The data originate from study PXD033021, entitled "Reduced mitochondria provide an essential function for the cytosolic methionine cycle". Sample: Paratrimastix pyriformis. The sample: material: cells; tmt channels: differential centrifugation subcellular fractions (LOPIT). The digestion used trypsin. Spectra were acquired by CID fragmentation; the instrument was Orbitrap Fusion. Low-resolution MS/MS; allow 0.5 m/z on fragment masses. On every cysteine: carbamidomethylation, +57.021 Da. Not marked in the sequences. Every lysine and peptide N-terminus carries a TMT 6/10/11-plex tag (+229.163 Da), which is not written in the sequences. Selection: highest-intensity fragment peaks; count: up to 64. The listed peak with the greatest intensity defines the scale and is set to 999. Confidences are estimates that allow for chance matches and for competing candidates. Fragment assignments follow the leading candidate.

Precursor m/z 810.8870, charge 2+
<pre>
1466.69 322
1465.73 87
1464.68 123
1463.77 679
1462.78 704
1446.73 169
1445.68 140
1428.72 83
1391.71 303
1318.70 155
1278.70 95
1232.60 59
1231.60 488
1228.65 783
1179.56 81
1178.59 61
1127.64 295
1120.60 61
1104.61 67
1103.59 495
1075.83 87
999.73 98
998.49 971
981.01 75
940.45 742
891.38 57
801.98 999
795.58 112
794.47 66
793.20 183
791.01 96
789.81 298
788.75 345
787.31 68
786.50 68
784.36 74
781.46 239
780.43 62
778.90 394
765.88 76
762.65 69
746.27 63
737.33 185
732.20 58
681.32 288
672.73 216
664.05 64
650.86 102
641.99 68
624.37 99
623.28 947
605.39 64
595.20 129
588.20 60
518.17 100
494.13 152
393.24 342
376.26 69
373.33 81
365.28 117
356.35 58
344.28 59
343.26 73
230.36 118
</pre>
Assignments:
y4	518.17
y5	681.32
y7	998.49
y8	1127.64
y9	1228.65
b1	393.24
b3	623.28
b5	940.45
b6	1103.59
b7	1231.60
b8	1318.70
b9	1446.73
y6-H2O	794.47
b3-H2O	605.39
b9-H2O	1428.72
a1	365.28
a4	781.46
precursor-H2O^2	801.98
b3 M+1	624.37
b6 M+1	1104.61
b7 M+1	1232.60
Peptide: YTEWMYQSQR (confidence 99%)
PTMs: only the fixed ones; Molecular formula: C70[13C]4H106N17[15N]O21S; Monoisotopic mass: 1619.7605 Da; Bond coverage: 8 of 9; Source protein: Mannosyl-oligosaccharide glucosidase (PAPYR_18, A0ABQ8UWK2); Residues: 544-553; Species: Paratrimastix pyriformis; Observed mass: 1619.759 Da; Order not shown by the fragments: W4-M5